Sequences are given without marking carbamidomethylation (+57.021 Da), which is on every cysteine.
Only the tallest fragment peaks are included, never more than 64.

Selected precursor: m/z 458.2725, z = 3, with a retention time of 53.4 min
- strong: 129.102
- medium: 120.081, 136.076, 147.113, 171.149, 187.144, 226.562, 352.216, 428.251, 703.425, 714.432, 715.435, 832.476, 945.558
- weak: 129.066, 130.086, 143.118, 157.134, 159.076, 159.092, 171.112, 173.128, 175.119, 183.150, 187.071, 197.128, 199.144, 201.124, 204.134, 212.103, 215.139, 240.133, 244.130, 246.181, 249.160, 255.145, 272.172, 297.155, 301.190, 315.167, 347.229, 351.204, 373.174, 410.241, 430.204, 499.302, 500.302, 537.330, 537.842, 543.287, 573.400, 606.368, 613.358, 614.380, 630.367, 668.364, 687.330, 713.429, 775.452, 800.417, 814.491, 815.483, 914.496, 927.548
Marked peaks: y1 +K = 147.113 | y2 +V = 246.181 | y3 +T = 347.229 | y5 +IL = 573.400 | y7 +SD = 775.452 | y8 +G = 832.476 | y9 +I = 945.558 | y10++ +K = 537.330 | y12++ +GE = 630.367 | b2 +IG = 171.112 | b4 +EK = 428.251 | b8 = 800.417 | y1-H2O = 129.102 | y1-NH3 = 130.086 | y9-H2O = 927.548 | b4-H2O = 410.241 | b7-NH3 = 668.364 | a2 = 143.118 | internal GEK-H2O = 297.155 | internal GEK = 315.167 | internal IGSD = 373.174
Ranking: {"IGEKIGSDILTVK": "99%"}
Modifications: none; Molecular formula: C61H109N15O20; Matched intensity: 45%; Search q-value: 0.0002; Source protein: Zn-dependent protease-like protein (Ferpe_1908, H9UEL4); Residues: 258-270

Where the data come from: Organism: Fervidobacterium pennivorans DSM 9078. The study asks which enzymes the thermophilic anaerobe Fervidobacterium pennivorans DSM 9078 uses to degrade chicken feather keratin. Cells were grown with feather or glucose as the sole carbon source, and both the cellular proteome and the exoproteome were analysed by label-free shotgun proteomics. Recorded for this sample: strain: DSM 9078; genome: CP003260. The protease used was trypsin. Measurements were performed with Orbitrap Exploris 480 as the instrument.